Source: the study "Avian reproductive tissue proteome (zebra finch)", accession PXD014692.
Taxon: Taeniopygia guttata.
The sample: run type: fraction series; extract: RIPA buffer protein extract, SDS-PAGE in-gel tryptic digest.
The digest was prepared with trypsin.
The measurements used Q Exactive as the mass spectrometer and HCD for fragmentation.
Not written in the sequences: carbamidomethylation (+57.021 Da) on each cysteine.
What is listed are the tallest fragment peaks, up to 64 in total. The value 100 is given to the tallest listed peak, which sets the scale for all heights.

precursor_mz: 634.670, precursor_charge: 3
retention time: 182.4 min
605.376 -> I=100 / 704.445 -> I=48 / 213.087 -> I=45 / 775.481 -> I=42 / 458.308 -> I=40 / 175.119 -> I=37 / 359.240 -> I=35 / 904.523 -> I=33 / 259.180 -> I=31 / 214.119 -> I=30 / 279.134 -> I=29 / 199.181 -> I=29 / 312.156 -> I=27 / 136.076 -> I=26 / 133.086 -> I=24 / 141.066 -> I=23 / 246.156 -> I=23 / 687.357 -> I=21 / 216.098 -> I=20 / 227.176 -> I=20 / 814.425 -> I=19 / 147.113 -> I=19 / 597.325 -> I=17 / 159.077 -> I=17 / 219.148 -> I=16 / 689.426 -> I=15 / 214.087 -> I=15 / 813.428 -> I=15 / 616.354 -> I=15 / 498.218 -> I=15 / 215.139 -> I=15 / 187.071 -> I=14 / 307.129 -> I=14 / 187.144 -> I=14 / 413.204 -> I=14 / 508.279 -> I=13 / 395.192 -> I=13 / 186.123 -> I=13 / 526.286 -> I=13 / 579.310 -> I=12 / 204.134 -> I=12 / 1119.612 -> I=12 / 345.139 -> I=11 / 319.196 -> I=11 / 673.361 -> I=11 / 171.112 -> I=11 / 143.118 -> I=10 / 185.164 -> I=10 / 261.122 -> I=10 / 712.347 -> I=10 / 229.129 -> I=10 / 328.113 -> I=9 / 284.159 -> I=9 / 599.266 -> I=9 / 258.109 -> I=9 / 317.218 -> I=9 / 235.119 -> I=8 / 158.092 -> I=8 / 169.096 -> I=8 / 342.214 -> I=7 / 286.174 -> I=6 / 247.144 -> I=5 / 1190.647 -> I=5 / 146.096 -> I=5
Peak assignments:
175.119: y1 +R
246.156: y2 +A
359.240: y3 +L
458.308: y4 +V
605.376: y5 +F
704.445: y6 +V
775.481: y7 +A
904.523: y8 +E
1119.612: y10 +SQ
1190.647: y11 +A
187.071: b2 +AD
498.218: b5 +PDV
599.266: b6 +T
712.347: b7 +L
158.092: y1-NH3
229.129: y2-NH3
342.214: y3-NH3
508.279: y9-NH3 2+
159.077: a2
286.174: int(TLA)
312.156: int(PDV)
328.113: int(DPD)
345.139: int(SQE)
413.204: int(PDVT)
526.286: int(PDVTL)
597.325: int(PDVTLA)
Candidate sequences:
* ADPDVTLASQEAVFVLAR (very high)
Modified residues: none
Calculated mass: 1900.9894 Da
Intensity explained: 48%
Taxon: Taeniopygia guttata
Order not shown by the fragments: A1-D2, P3-V5, S9-Q10